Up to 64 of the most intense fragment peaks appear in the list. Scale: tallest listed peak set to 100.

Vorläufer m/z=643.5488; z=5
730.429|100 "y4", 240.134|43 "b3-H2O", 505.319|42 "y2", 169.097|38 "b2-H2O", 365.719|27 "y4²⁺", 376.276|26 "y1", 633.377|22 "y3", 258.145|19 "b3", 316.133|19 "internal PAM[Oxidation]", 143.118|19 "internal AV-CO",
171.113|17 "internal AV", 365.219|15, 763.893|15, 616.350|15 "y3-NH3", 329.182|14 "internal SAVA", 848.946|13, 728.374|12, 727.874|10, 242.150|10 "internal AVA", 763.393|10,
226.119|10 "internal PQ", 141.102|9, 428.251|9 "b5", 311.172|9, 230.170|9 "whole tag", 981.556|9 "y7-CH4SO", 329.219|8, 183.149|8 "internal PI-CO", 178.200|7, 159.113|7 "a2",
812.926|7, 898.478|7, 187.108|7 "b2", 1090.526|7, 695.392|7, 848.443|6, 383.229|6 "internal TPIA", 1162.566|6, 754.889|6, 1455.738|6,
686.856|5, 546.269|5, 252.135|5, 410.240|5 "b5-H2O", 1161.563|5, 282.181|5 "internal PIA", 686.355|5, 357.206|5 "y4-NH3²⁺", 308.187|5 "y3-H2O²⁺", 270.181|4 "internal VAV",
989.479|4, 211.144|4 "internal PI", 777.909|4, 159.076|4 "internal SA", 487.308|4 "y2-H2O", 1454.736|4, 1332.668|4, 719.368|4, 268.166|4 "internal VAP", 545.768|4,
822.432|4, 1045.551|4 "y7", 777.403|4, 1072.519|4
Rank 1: VSAVAVAPTSVHSSVGHTPIATVPAM[Oxidation]PQEK[TMT6plex]
Confidence in the match: 0.80
Also possible: VSAVAVAPTSVHSSVGHTPIATVP[Oxidation]AMPQEK[TMT6plex] (0.05)
Precursor neutral mass: 3212.708 Da

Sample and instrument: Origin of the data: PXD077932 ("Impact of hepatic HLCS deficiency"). The sample under study is from Mus musculus. Experimental condition: run type: fraction series; material: liver; genotype: Hlcs floxed; time: 24 h fasted; tmt mix: eGFP-injected control and iCre-injected Hlcs liver knockout; fraction: 15. Protease: trypsin. These are HCD spectra acquired on Orbitrap Fusion Lumos.